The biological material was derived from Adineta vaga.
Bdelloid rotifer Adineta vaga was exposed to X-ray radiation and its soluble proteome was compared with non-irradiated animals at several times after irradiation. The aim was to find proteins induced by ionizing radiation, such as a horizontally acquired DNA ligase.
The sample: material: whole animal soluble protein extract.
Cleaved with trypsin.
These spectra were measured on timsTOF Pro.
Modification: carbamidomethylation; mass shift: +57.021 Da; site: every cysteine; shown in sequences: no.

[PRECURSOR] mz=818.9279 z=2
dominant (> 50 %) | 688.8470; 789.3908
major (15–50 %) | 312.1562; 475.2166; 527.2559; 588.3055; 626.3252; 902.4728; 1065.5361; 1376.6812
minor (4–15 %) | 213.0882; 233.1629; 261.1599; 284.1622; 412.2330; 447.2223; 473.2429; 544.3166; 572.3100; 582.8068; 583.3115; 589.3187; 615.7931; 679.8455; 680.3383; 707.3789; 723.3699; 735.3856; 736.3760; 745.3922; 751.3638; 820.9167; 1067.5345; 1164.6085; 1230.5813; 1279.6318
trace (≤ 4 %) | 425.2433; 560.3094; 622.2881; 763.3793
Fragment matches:
- y3 +HQK, 412.2330
- y4 +D, 527.2559
- y5 +V, 626.3252
- y6 +Y, 789.3908
- y7 +I, 902.4728
- y8 +Y, 1065.5361
- y9 +V, 1164.6085
- y9(2+), 582.8068
- y10 +D, 1279.6318
- y11 +P, 1376.6812
- y11(2+), 688.8470
- y12(2+) +L, 745.3922
- b2 +FL, 261.1599
- b4 +PD, 473.2429
- b5 +V, 572.3100
- y11-18(2+), 679.8455
- y11-17(2+), 680.3383
- y12-18(2+), 736.3760
- a2, 233.1629
- a5, 544.3166
- internal-PD, 213.0882
- internal-PDV, 312.1562
- internal-LPDV, 425.2433
- internal-PDVY, 475.2166
- internal-PDVYI, 588.3055
- internal-PDVYIY, 751.3638
- y9(2+) M+1, 583.3115
Best hit: FLPDVYIYVDHQK
Reliability: very strong, 99%
Competing matches: none
Monoisotopic mass: 1635.8297 Da; Mass error: +7.1 ppm; Backbone bonds with an ion: 10 of 12; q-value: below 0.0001